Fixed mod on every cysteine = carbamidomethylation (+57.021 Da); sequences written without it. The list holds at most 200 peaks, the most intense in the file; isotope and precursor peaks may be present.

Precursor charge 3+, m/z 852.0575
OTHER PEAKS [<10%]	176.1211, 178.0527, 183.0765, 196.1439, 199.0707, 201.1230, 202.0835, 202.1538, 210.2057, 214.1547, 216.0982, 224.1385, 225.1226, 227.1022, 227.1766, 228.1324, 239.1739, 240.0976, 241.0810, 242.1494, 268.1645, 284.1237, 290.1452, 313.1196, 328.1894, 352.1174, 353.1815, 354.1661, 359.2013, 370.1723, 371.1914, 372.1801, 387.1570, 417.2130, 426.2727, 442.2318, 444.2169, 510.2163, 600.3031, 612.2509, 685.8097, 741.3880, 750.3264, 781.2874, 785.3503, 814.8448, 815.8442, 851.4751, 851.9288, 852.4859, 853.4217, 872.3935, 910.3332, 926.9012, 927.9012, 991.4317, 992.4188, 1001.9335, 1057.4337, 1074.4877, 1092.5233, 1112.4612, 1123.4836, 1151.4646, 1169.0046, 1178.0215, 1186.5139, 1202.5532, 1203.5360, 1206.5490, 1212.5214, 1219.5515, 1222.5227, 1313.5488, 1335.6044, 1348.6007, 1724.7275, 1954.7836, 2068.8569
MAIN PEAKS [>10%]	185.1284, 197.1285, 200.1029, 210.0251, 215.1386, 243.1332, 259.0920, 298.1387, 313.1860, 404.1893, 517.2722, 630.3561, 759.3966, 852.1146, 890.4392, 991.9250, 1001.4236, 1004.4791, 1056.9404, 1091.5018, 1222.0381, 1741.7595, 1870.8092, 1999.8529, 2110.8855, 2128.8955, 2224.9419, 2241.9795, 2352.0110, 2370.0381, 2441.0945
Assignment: IAQLEEELEEEQSNMELLNDR with a sodium ion in place of a proton (+21.982 Da); the site is not settled
Confidence: good
Fragment matches: 290.1452 y2, 404.1893 y3, 517.2722 y4, 630.3561 y5, 759.3966 y6, 890.4392 y7, 1004.4791 y8, 1091.5018 y9, 1348.6007 y11, 750.3264 y12++, 814.8448 y13++, 1741.7595 y14, 1870.8092 y15, 1999.8529 y16, 2128.8955 y17, 2241.9795 y18, 2370.0381 y19, 2441.0945 y20, 185.1284 b2, 313.1860 b3, 426.2727 b4, 1206.5490 b10, 1335.6044 b11, 387.1570 y3-NH3, 741.3880 y6-H2O, 1074.4877 y9-NH3, 1202.5532 y10-NH3, 1724.7275 y14-NH3, 926.9012 y15-H2O++, 991.4317 y16-H2O++, 991.9250 y16-NH3++, 2110.8855 y17-H2O, 2224.9419 y18-NH3, 2352.0110 y19-H2O, 1212.5214 y20-NH3++, 200.1029 internal AQ, 202.0835 internal SN, 214.1547 internal QL-CO, 215.1386 internal LE-CO, 216.0982 internal QS, 225.1226 internal LE-H2O, 227.1766 internal LL, 228.1324 internal LN, 241.0810 internal EE-H2O, 242.1494 internal QL, 243.1332 internal LE, 259.0920 internal EE, 353.1815 internal QLE-H2O, 371.1914 internal QLE, 442.2318 internal AQLE, 992.4188 y16-NH3++ 13C

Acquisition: In terms of species, the sample is from Mus musculus. Sample conditions: strain: C57BL/6J; material: testis; time: 8 weeks of age; extract: calmodulin immunoprecipitation eluate. Peptides were generated by digestion with trypsin. MS used: Q Exactive HF. Where isotope peaks gave a fragment's charge, it was converted to its singly charged m/z.